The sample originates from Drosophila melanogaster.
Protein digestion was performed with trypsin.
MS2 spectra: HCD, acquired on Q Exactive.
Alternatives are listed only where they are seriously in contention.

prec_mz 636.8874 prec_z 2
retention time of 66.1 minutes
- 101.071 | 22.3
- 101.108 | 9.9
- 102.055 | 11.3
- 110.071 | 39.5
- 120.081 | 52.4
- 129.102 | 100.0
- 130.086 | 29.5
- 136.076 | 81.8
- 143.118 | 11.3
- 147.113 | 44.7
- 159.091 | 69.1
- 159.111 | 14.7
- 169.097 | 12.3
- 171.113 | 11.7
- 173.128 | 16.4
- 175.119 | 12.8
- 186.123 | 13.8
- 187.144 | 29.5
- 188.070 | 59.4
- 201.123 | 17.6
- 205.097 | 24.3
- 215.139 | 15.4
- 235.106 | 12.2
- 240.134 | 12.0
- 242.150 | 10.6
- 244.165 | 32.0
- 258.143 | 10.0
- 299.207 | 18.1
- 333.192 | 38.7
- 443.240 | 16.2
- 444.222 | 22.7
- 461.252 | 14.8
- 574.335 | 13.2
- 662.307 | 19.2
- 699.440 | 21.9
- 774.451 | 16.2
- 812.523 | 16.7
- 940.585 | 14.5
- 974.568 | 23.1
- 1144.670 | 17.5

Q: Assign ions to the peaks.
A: 101.071: Q immonium, 101.108: a1+, 129.102: y1-H2O+, 130.086: y1-NH3+, 147.113: y1+, 159.091: W immonium, 169.097: b2-NH3+, 186.123: b2+, 240.134: internal GIS-H2O, 258.143: internal GIS, 299.207: b3+, 333.192: y2+, 443.240: y3-H2O+, 444.222: y3-NH3+, 461.252: y3+, 574.335: y4+, 699.440: b7+, 774.451: y6+, 812.523: b8+, 940.585: b9+, 974.568: y8+, 1144.670: y10+

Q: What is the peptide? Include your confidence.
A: KGISLSLIQWK, 99%

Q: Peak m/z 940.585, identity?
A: You are looking at b9+ at m/z 940.585, which corresponds to the first 9 residues (KGISLSLIQ), charge 1+.

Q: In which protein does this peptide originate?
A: RNA polymerase II transcriptional coactivator (Ssb-c31a, Q9VLR5), residues 85 to 95.

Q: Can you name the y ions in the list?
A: y1, y2, y3, y4, y6, y8 and y10.

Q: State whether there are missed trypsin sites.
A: Missed after K1; count 1.